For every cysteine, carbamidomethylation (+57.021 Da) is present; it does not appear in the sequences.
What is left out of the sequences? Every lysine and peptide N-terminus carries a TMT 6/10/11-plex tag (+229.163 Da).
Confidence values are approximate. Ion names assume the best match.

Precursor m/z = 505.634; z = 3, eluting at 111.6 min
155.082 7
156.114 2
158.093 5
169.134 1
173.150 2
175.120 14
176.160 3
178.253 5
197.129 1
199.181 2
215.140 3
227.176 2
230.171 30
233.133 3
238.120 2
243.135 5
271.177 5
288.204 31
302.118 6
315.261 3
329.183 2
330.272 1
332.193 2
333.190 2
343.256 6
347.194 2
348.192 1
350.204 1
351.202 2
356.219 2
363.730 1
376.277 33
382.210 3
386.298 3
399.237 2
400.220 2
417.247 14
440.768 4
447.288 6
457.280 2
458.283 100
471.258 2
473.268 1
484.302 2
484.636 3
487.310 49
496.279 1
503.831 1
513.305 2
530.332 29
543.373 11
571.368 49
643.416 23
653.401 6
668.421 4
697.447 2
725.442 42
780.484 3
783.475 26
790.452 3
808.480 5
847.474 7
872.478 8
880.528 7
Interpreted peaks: 155.082 = internal PG | 158.093 = y1-NH3 | 175.120 = y1 | 199.181 = internal IL-CO | 215.140 = internal LE-CO | 227.176 = internal IL | 230.171 = whole tag | 243.135 = internal LE | 271.177 = y2-NH3 | 288.204 = y2 | 302.118 = internal PGM(ox) | 315.261 = a1 | 343.256 = b1 | 356.219 = internal ILE | 399.237 = y3-H2O | 400.220 = y3-NH3 | 417.247 = y3 | 458.283 = b2 | 484.302 = p-CH4SO³⁺ | 513.305 = y4-NH3 | 530.332 = y4 | 543.373 = a3 | 571.368 = b3 | 643.416 = y5 | 668.421 = b4 | 697.447 = a5 | 725.442 = b5 | 783.475 = y7-CH4SO | 790.452 = y6 | 808.480 = b6-CH4SO | 847.474 = y7 | 872.478 = b6 | 880.528 = y8-CH4SO
Possible peptides: {"LDIPGM(ox)ILEIR": "99%"}
Modified residues: oxidation on M6
Matched intensity: 75%
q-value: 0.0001
Organism: Desulfitobacterium hafniense
Order taken from the database: none

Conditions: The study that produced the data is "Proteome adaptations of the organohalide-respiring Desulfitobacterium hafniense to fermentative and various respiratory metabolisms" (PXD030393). The sample was taken from Desulfitobacterium hafniense DCB-2. Sample conditions: strain: DCB-2; material: cells; extract: OFF-Gel peptide fraction; fraction: 01. Proteolysis: trypsin. Acquisition details: instrument Orbitrap Fusion Lumos, fragmentation HCD.